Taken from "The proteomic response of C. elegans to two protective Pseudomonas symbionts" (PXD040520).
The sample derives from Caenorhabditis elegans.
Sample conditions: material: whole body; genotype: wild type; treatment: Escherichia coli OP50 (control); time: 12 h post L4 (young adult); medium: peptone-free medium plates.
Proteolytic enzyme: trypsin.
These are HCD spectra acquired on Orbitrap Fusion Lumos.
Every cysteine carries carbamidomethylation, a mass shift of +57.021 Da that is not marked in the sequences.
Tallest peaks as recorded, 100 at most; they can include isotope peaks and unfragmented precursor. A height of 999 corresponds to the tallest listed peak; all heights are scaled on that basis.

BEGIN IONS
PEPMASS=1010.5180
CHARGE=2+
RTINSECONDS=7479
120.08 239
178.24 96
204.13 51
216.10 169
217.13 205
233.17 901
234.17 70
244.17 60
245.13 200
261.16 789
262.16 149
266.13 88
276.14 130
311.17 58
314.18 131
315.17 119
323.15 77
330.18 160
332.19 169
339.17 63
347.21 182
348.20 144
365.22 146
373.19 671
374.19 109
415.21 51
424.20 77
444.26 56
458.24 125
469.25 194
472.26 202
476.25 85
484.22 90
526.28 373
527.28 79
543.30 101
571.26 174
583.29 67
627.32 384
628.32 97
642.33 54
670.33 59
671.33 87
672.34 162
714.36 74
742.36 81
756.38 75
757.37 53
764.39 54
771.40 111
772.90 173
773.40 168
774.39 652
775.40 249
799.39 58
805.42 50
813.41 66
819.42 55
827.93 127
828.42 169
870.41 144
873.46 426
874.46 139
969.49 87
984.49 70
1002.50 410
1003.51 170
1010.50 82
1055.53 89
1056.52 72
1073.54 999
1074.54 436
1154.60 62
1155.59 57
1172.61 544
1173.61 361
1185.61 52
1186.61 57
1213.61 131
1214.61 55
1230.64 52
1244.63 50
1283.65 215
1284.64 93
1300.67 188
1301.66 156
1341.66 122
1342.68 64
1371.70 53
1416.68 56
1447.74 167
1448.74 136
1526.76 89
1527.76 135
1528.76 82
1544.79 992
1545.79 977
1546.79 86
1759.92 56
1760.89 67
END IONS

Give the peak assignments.
y10 (1073.54); y14 (1544.79); y14 M+1 (1545.79); a2 (233.17); b2 (261.16); int(QPF) (373.19); y7 (774.39); y11 (1172.61); y10 M+1 (1074.54); y8 (873.46); y9 (1002.50); y6 (627.32); y5 (526.28); y11 M+1 (1173.61); y7 M+1 (775.40); imm(F) (120.08); y12-17 (1283.65); int(PF-28) (217.13); int(PFQV) (472.26); int(PF) (245.13); y4 (469.25); y12 (1300.67); y14^2 (772.90); y9 M+1 (1003.51); int(SQ) (216.10); y3 (332.19); y15-17^2 (828.42); y14^2 M+1 (773.40); y13 (1447.74); int(PFQVAE) (672.34); b3-18 (330.18); y12 M+1 (1301.66); b3 (348.20); y8 M+1 (874.46); y13 M+1 (1448.74); y14-17 (1527.76); y3-18 (314.18); int(FQ) (276.14); y15-18^2 (827.93); b4-18 (458.24); y3-17 (315.17); int(QPF) M+1 (374.19); int(PFQVA) (543.30); y6 M+1 (628.32); y12-17 M+1 (1284.64); y10-18 (1055.53); int(HQ) (266.13); y14 M+2 (1546.79); b4 (476.25); y14-17 M+1 (1528.76); y5 M+1 (527.28); int(TGHQ) (424.20); int(GHQ) (323.15); y7-18 (756.38); a2 M+1 (234.17); y9-18 (984.49); y11-18 (1154.60); y11-18 M+1 (1155.59); y12-17^2 (642.33); y14-17^2 (764.39); y7-17 (757.37); y2 (204.13)

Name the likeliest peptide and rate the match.
* FLSQPFQVAEVFTGHQGK (firm)

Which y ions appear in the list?
y2, y3, y4, y5, y6, y7, y8, y9, y10, y11, y12, y13 and y14.

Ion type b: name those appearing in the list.
b2, b3 and b4.